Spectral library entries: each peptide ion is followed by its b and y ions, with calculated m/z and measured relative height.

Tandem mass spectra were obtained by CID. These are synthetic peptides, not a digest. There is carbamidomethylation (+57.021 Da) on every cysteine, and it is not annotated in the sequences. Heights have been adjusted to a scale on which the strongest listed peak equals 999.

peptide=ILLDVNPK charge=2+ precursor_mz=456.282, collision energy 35
(227.175,360) b2, (244.166,30) y2, (340.259,50) b3, (343.198,30) y6++, (358.208,30) y3, (399.740,30) y7++, (554.355,10) b5, (572.304,140) y5,
(685.388,999) y6, (798.472,50) y7

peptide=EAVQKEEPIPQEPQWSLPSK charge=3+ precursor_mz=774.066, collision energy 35
(331.198,60) y3, (444.282,20) y4, (456.227,20) b8++, (471.756,40) y8++, (512.769,40) b9++, (531.314,20) y5, (648.833,999) y11++, (689.846,60) b12++,
(717.393,10) y6, (753.901,40) y13++, (814.394,30) b7, (895.441,20) b15++, (938.957,20) b16++, (942.504,100) y8, (946.991,20) y16++, (995.499,90) b17++,
(1011.021,20) y17++, (1024.531,340) b9, (1060.555,20) y18++, (1071.547,40) y9, (1296.658,90) y11, (1378.685,10) b12

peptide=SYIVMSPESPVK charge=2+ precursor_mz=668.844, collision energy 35
(251.103,190) b2, (343.234,100) y3, (364.187,360) b3, (372.200,20) y7++, (430.266,90) y4, (463.255,330) b4, (543.797,160) y10++, (559.309,20) y5,
(594.296,480) b5, (625.328,30) y11++, (656.361,470) y6, (681.328,140) b6, (743.393,999) y7, (874.434,739) y8, (907.423,60) b8, (973.502,569) y9,
(994.455,130) b9, (1086.586,180) y10, (1091.508,10) b10, (1190.576,90) b11

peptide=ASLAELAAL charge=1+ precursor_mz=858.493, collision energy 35
(472.240,20) b5, (516.303,20) y5, (585.324,140) b6, (587.340,10) y6, (656.361,500) b7, (700.424,30) y7, (727.398,999) b8, (787.456,20) y8

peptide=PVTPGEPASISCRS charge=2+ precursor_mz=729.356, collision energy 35
(298.176,220) b3, (422.182,20) y3, (439.213,30) y8++, (452.250,30) b5, (503.735,20) y9++, (509.214,140) y4, (581.293,829) b6, (622.298,130) y5,
(631.296,939) y12++, (676.835,60) b13++, (680.830,20) y13++, (709.330,60) y6, (749.383,20) b8, (780.367,10) y7, (877.420,779) y8, (949.499,40) b10,
(1006.462,50) y9, (1063.484,70) y10, (1160.536,999) y11, (1261.584,150) y12

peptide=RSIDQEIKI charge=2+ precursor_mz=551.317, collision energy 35
(260.197,200) y2, (357.224,20) b3, (365.180,20) b6++, (373.281,180) y3, (472.251,340) b4, (473.266,60) y8++, (485.769,60) b8++, (600.310,40) b5,
(630.382,150) y5, (729.353,559) b6, (842.437,999) b7, (970.532,70) b8

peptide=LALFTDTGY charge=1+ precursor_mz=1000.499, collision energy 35
(298.213,30) b3, (340.150,70) y3, (445.281,120) b4, (455.177,50) y4, (546.329,210) b5, (556.225,310) y5, (661.356,460) b6, (703.293,490) y6,
(762.403,959) b7, (816.377,450) y7, (819.425,999) b8, (887.415,30) y8

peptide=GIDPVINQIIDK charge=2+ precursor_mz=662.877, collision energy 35
(262.140,40) y2, (286.140,90) b3, (375.224,50) y3, (471.785,10) y8++, (482.261,40) b5, (488.308,40) y4, (520.311,999) y9++, (577.824,649) y10++,
(595.345,150) b6, (616.366,30) y5, (709.388,20) b7, (730.409,230) y6, (837.446,20) b8, (843.493,130) y7, (942.562,30) y8, (950.531,50) b9,
(1039.615,320) y9, (1063.615,50) b10, (1154.642,110) y10, (1178.642,20) b11